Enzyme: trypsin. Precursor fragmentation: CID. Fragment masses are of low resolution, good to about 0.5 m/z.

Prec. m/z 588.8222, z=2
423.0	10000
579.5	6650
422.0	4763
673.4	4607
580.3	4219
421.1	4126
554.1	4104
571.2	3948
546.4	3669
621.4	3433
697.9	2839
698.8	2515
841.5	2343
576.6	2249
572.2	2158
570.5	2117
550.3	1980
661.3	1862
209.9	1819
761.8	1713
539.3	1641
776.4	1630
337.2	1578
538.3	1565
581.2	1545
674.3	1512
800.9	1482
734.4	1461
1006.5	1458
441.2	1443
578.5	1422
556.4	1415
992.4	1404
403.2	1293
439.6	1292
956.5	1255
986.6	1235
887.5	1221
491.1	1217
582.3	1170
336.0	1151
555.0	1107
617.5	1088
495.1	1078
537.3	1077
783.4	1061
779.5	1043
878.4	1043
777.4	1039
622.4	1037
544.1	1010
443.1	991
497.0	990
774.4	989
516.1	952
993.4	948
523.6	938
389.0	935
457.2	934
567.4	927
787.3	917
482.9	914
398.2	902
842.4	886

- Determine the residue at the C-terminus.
  R (arginine).

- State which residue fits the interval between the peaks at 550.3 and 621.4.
  Observed difference: 71.1. Matching residue: alanine (A). Residue mass: 71.0.

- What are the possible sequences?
  1) VAGNTIAFLDR 99%

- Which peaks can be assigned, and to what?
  {"y3": 403.2, "b5": 443.1, "b6-H2O": 538.3, "b6-NH3 or y10(2+)": 539.3, "y4": 550.3, "b6": 556.4, "precursor-H2O(2+)": 579.5, "y5": 621.4, "y5 isotope": 622.4, "y6": 734.4, "b8": 774.4, "b9": 887.5, "y9": 1006.5}

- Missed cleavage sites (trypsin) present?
  Count: 0.

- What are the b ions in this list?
  b5, b6, b8 and b9.

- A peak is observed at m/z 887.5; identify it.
  m/z 887.5: b9, the first 9 residues (VAGNTIAFL), charge 1+.

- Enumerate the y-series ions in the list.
  y3, y4, y5, y6 and y9.